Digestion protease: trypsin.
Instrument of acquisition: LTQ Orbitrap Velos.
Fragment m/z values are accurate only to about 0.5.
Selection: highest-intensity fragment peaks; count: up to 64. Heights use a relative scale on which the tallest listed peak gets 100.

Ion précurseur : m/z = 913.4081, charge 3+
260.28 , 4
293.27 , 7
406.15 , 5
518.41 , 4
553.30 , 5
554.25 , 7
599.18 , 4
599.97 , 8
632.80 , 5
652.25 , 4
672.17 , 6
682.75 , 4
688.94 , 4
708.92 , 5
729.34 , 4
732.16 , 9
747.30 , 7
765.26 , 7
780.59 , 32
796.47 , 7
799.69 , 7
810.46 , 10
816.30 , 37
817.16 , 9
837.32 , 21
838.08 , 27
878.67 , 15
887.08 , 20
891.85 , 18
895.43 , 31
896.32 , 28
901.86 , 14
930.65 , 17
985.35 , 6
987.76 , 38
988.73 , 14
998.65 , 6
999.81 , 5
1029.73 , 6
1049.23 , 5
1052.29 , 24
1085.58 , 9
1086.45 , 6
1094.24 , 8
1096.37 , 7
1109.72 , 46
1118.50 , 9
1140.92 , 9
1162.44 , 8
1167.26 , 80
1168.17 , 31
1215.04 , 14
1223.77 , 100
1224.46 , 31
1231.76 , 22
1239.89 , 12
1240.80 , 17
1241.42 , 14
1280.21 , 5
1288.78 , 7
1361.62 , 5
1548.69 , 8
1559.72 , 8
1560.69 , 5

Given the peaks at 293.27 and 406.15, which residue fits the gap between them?
Between the peaks lies a gap of 112.88, matching leucine or isoleucine (L/I), for which the residue mass is 113.08.

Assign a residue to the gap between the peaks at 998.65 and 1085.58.
They sit 86.93 apart, and that matches serine (S) (residue mass 87.03).

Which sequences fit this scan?
1. YEIDDENWNPTYLSDEHLEDLK | 0.99

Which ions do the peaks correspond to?
y2 = 260.28; b2 = 293.27; b3 = 406.15; y10++ = 599.97; y12++ = 732.16; b6-H2O = 747.30; b6 = 765.26; y13++ = 780.59; y20+++ = 816.30; y14++ = 837.32; y15++ = 930.65; y16++ = 987.76; y8 = 998.65; y17++ or b17-H2O++ = 1052.29; y9 = 1085.58; y9 isotope = 1086.45; y18++ = 1109.72; b9-NH3 = 1162.44; y19++ = 1167.26; y20-NH3++ or y20-H2O++ = 1215.04; y20++ = 1223.77; b20++ = 1239.89; y11 = 1361.62; y13 = 1559.72; y13 isotope = 1560.69

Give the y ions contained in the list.
y2, y8, y9, y10, y11, y12, y13, y14, y15, y16, y18, y19 and y20.